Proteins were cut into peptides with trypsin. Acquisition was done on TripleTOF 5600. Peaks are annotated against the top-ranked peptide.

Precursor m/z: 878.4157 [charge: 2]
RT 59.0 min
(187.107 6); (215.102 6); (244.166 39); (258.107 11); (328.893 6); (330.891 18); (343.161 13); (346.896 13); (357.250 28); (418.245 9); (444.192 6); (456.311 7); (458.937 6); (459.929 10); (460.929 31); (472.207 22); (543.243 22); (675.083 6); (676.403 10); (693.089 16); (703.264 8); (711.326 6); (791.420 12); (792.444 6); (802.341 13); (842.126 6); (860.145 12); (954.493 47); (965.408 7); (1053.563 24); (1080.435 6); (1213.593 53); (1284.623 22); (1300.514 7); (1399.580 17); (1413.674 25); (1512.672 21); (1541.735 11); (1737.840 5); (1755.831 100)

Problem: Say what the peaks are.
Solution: 244.17 y2+ | 357.25 y3+ | 456.31 y4+ | 676.40 y6+ | 791.42 y7+ | 954.49 y8+ | 1053.56 y9+ | 1213.59 y10+ | 1284.62 y11+ | 1413.67 y12+ | 1541.74 y13+ | 215.10 b2+ | 343.16 b3+ | 472.21 b4+ | 543.24 b5+ | 703.26 b6+ | 802.34 b7+ | 965.41 b8+ | 1080.44 b9+ | 1300.51 b11+ | 1399.58 b12+ | 1512.67 b13+ | 187.11 a2+ | 1755.83 parent+ | 258.11 internal QE

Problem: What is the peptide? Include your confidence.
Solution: DVQEAC(+57.02)VYDGYVLPK
Confidence: 0.99
Next best: none in contention

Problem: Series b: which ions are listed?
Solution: b2, b3, b4, b5, b6, b7, b8, b9, b11, b12 and b13.

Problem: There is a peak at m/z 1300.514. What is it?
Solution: That peak, m/z 1300.514, is b11+: the first 11 residues (DVQEACVYDGY), charge 1+.

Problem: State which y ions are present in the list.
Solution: y2, y3, y4, y6, y7, y8, y9, y10, y11, y12 and y13.

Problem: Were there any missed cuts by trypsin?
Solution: Zero.